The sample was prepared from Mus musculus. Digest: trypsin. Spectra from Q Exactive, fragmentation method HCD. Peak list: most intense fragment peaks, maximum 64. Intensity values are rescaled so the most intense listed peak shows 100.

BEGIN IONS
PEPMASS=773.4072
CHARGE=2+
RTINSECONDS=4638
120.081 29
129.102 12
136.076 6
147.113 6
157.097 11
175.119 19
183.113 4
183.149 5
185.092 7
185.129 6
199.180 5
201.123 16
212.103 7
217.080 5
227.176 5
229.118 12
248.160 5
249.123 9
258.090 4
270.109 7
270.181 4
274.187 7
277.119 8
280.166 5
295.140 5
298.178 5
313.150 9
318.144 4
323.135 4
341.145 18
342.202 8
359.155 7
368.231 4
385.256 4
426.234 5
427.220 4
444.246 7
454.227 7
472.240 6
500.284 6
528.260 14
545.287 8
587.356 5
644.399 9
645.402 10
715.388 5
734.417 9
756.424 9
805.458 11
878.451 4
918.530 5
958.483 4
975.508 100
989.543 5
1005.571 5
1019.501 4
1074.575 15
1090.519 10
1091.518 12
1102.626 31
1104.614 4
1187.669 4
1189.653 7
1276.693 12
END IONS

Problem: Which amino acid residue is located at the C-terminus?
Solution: R = arginine.

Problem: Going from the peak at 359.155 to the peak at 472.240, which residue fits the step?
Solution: They sit 113.085 apart, and that matches leucine or isoleucine (L/I) (residue mass 113.084).

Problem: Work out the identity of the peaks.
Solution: immonium Y 136.08, y1 175.12, b3-H2O 270.11, int(PYG) 318.14, b4-H2O 341.15, b4 359.16, a5 444.25, b5-H2O 454.23, b5 472.24, y4-NH3 528.26, y4 545.29, y6 715.39, y7 878.45, y8-NH3 958.48, y8 975.51, y9 1074.58, y10 1187.67

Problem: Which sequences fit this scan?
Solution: EGTALVPYGLPC(cam)IR
Confidence in the match: confident, 99%
Competing matches: none

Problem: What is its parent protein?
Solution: Golgi-specific brefeldin A-resistance guanine nucleotide exchange factor 1 (Gbf1, Q6DFZ1), residues 392 to 405.

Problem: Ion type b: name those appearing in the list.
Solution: b4 and b5.

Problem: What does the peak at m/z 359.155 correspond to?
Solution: The annotation at m/z 359.155 is b4, which stands for the first 4 residues (EGTA), charge 1+.

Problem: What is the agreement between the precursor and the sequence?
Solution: The calculated m/z equals 773.4083; accordingly, the error equals -1.5 ppm.